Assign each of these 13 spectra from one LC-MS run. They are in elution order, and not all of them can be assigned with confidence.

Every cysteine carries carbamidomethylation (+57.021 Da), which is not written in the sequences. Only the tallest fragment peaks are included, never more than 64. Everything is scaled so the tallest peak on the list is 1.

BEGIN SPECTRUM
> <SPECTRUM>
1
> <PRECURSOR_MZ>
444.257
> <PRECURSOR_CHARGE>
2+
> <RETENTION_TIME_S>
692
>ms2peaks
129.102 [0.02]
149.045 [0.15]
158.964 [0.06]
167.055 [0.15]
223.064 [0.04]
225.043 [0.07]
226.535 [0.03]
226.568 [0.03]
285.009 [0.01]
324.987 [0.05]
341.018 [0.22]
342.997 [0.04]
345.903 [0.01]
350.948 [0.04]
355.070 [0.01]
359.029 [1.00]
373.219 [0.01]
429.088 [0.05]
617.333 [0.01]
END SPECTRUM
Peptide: AAKEQGKR - fairly confident
Marked peaks:
mz,ion
617.333,y5
373.219,y6++

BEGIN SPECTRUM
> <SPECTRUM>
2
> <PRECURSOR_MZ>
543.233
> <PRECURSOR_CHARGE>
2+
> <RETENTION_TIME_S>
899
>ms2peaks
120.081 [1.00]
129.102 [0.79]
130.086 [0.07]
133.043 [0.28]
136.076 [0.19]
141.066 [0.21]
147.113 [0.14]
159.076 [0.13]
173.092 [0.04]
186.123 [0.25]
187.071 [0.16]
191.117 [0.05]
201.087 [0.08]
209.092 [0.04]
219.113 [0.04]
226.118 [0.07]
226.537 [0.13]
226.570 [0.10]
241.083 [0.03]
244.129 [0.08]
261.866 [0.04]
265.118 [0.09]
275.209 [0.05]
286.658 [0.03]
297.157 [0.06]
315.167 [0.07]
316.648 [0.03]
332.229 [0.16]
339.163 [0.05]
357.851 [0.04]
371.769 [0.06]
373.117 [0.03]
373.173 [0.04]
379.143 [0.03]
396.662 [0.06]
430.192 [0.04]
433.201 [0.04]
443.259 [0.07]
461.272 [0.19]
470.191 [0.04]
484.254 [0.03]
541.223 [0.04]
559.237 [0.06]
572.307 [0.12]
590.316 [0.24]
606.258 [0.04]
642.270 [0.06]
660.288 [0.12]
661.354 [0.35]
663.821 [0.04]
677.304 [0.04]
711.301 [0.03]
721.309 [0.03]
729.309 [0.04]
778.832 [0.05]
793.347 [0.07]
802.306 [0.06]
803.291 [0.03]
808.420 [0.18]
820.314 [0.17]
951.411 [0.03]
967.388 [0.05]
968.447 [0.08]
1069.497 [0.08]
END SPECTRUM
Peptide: YECTVDGNK - fairly confident
Marked peaks:
mz,ion
129.102,y1-H2O
133.043,immonium C(cam)
136.076,immonium Y
147.113,y1
265.118,a2
244.129,y2-NH3
130.086,y1-NH3
793.347,y7
433.201,y4
Likely interfering peptide: ADDKETCFAEEGKK (3+), giving b2 187.071, y2 275.209, y3 332.229, b4 430.192, y4 461.272, b5 559.237, y5 590.316, b6 660.288, y6 661.354, y7 808.420, b7 820.314, b8 967.388, y8 968.447, y9 1069.497

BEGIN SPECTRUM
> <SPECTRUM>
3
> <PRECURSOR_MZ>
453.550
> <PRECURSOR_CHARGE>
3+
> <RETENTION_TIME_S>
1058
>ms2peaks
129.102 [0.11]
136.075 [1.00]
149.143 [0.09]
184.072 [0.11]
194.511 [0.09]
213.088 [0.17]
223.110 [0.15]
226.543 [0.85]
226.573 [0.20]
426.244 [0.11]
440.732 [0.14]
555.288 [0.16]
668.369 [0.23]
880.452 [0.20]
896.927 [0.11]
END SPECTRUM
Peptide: YSNNPDLEAHAK - fairly confident
Marked peaks:
mz,ion
136.075,immonium Y
668.369,y6
880.452,y8
213.088,PD internal
555.288,y5
223.110,a2
440.732,y8++
426.244,y4
129.102,y1-H2O

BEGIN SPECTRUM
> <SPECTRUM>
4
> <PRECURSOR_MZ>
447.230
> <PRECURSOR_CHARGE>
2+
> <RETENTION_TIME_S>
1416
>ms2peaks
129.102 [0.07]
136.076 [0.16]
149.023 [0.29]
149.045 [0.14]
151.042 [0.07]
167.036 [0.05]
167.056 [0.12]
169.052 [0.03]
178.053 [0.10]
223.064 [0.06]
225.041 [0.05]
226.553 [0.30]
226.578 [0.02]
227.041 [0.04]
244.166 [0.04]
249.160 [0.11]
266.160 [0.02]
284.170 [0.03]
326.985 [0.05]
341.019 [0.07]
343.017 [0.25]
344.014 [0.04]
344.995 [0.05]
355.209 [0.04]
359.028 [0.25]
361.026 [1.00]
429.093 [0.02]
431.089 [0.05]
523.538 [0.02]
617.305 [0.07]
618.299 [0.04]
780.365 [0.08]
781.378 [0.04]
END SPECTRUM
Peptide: IYFDAHK - fairly confident
Marked peaks:
mz,ion
136.076,immonium Y
249.160,a2
780.365,y6
617.305,y5
129.102,y1-H2O
355.209,y3
284.170,y2
266.160,y2-H2O

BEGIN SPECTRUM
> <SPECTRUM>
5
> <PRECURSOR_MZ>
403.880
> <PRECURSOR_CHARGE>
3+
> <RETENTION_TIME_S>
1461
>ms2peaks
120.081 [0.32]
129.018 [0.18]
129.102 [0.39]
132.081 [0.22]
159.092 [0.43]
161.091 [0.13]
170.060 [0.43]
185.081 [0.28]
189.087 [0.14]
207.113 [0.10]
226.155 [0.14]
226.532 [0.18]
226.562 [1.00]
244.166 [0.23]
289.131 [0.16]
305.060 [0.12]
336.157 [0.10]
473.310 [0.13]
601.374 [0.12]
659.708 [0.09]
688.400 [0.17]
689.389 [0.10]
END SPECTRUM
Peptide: WFSTSGATKPK - fairly confident
Marked peaks:
mz,ion
159.092,immonium W
129.102,y1-H2O
120.081,immonium F
244.166,y2
688.400,y7
226.155,y2-H2O
473.310,y4
601.374,y6
336.157,FST internal

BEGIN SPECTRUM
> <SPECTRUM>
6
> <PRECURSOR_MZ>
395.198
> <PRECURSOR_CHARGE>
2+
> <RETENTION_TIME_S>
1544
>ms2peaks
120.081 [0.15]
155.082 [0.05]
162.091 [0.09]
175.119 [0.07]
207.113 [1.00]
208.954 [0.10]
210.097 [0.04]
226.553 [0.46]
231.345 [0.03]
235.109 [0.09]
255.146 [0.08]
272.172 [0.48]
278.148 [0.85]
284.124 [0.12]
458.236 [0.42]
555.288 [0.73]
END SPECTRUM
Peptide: SFPGEPR - confident
Marked peaks:
mz,ion
207.113,a2
278.148,y5++
555.288,y5
272.172,y2
458.236,y4
120.081,immonium F
284.124,PGE internal
235.109,b2
255.146,y2-NH3
175.119,y1
155.082,PG internal

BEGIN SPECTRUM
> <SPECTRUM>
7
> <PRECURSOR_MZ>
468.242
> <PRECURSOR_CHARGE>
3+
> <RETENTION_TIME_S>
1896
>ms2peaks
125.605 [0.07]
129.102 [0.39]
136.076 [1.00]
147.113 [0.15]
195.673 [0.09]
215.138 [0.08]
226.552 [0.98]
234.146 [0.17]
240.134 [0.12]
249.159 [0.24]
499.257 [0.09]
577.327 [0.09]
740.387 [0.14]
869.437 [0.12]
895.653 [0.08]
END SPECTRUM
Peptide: YLEKEYTEISK - confident
Marked peaks:
mz,ion
136.076,immonium Y
129.102,y1-H2O
249.159,a2
234.146,y2
147.113,y1
740.387,y6
869.437,y7
577.327,y5
499.257,y8++

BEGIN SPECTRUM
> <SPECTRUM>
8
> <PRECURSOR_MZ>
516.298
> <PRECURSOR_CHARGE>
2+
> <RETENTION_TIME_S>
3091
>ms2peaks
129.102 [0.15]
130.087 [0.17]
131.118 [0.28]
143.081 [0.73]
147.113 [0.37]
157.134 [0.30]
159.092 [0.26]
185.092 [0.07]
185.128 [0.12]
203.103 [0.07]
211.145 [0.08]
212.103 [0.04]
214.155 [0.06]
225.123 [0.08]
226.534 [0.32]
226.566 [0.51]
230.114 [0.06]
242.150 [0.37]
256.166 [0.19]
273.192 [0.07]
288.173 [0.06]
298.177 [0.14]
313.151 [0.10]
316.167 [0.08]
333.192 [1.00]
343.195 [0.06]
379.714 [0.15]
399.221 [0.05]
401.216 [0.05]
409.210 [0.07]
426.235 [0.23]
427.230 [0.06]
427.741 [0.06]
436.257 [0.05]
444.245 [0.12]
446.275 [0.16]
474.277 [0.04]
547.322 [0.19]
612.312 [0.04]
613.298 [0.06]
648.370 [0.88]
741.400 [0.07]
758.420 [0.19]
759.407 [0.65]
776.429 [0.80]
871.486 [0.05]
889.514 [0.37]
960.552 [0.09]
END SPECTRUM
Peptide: AALQTTIWK - confident
Marked peaks:
mz,ion
333.192,y2
648.370,y5
776.429,y6
143.081,b2
759.407,y6-NH3
147.113,y1
889.514,y7
242.150,LQ internal
157.134,AL-CO internal
159.092,immonium W
758.420,y6-H2O
256.166,b3
547.322,y4
130.087,y1-NH3
446.275,y3
379.714,y6-H2O++
129.102,y1-H2O
185.128,AL internal
444.245,LQTT internal
960.552,y8
316.167,y2-NH3
185.092,TT-H2O internal
203.103,TT internal
214.155,LQ-CO internal
230.114,QT internal
343.195,LQT internal
436.257,y7-H2O++
401.216,TIW internal
212.103,QT-H2O internal

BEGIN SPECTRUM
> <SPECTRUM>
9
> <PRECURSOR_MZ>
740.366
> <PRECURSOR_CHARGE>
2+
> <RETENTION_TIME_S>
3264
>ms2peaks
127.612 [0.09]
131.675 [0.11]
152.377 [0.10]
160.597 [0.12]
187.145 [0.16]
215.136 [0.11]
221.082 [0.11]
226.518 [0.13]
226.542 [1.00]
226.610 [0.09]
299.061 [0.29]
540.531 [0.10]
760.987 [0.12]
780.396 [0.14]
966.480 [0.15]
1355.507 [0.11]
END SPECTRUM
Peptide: LTGGNAWNNLYEK - fairly confident
Marked peaks:
mz,ion
187.145,a2
966.480,y7
780.396,y6
215.136,b2

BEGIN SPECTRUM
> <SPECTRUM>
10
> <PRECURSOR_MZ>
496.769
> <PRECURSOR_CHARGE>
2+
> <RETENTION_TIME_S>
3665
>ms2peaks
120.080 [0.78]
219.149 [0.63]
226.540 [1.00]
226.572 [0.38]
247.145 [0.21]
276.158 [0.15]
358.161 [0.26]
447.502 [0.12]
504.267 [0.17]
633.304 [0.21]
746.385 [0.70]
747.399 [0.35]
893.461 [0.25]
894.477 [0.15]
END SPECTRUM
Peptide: VFLEDLEK - confident
Marked peaks:
mz,ion
120.080,immonium F
746.385,y6
219.149,a2
358.161,LED internal
893.461,y7
633.304,y5
247.145,b2
504.267,y4
276.158,y2

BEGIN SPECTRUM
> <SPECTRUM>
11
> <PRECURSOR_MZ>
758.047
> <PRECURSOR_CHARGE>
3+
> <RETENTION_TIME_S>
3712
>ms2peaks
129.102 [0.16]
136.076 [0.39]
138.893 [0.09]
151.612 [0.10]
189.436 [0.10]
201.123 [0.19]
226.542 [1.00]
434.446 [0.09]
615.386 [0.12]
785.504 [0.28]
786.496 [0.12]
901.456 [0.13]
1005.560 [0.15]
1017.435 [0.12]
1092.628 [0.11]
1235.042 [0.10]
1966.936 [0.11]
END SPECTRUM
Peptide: DIDKPGFDEYSGYGLVNVKR - tentative
Marked peaks:
mz,ion
136.076,immonium Y
785.504,y7
201.123,a2
615.386,y5
1017.435,b9
1092.628,y10

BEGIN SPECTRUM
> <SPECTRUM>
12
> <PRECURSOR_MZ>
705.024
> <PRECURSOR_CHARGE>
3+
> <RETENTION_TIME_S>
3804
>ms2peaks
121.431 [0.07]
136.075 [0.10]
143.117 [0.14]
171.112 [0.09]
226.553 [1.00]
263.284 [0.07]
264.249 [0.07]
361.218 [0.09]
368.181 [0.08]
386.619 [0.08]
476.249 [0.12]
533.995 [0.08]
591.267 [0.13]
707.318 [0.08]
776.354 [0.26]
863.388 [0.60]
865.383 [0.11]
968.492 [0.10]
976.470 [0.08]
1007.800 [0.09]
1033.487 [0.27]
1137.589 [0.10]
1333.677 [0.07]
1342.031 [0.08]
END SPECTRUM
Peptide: LGKDYYGIGLGISGQDDVSR - fairly confident
Marked peaks:
mz,ion
863.388,y8
1033.487,y10
776.354,y7
143.117,a2
591.267,y5
476.249,y4
1137.589,b11
136.075,immonium Y
361.218,y3
171.112,b2
976.470,y9

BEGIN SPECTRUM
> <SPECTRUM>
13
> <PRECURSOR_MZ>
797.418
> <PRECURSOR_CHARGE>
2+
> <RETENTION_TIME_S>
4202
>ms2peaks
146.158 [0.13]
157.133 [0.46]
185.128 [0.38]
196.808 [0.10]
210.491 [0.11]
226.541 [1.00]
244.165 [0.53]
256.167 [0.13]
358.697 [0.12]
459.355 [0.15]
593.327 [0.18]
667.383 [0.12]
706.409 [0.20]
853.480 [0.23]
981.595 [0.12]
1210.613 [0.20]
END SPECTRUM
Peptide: ALAENNQFLTTFPK - fairly confident
Marked peaks:
mz,ion
244.165,y2
157.133,a2
185.128,b2
853.480,y7
706.409,y6
593.327,y5
256.167,b3

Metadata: The sample was sourced from Fervidobacterium gondwanense DSM 13020. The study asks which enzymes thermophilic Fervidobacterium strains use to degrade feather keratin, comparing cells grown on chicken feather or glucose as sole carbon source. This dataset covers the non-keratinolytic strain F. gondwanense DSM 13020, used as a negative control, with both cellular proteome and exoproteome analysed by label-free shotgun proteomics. Experimental condition: strain: DSM 13020; genome: CP126501. Enzymatic digestion was performed using trypsin. Tandem mass spectra were obtained on Orbitrap Exploris 480.